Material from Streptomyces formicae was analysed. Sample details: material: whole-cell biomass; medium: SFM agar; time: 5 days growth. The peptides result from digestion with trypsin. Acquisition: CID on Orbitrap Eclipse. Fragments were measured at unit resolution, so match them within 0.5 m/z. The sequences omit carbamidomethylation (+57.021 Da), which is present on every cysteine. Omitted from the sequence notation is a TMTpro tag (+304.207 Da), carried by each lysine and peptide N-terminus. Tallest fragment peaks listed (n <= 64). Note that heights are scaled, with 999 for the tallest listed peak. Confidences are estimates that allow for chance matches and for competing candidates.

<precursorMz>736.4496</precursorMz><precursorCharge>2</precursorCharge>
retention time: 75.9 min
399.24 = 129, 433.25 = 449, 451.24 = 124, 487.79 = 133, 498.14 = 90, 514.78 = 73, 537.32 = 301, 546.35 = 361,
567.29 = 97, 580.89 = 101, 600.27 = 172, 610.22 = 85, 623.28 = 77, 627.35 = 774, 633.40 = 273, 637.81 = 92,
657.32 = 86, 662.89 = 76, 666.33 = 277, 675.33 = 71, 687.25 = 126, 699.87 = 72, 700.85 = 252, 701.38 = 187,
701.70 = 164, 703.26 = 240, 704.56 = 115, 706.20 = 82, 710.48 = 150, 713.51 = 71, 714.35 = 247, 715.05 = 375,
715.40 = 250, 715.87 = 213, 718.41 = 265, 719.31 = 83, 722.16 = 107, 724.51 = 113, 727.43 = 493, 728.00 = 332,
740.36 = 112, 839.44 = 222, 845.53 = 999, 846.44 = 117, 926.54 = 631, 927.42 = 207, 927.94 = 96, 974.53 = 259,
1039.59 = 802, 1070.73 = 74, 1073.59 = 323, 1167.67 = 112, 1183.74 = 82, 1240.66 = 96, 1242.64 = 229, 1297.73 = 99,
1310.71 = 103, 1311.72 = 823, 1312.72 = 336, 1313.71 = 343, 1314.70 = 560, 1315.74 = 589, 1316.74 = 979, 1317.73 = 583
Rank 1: QLSVLPGALGGR (almost certain, 99%)
Modified residues: only the fixed ones; Chemical formula: C59[13C]7H115N17[15N]2O18; Share of listed intensity explained: 38%; Backbone bonds with an ion: 9 of 11; Species: Streptomyces formicae; Precursor neutral mass: 1470.885 Da; Order taken from the database: P6-A8
Annotated peaks: {"b5": 845.53, "y11": 1039.59, "y7": 627.35, "y10": 926.54, "p-H2O++": 727.43, "b1": 433.25, "b2": 546.35, "b3": 633.40, "b4-NH3": 715.40, "b4-H2O": 714.35, "y9": 839.44, "y10 iso1": 927.42, "b5 iso1": 846.44, "y8": 740.36, "b11": 1297.73, "b10": 1240.66, "b9": 1183.74, "b8": 1070.73}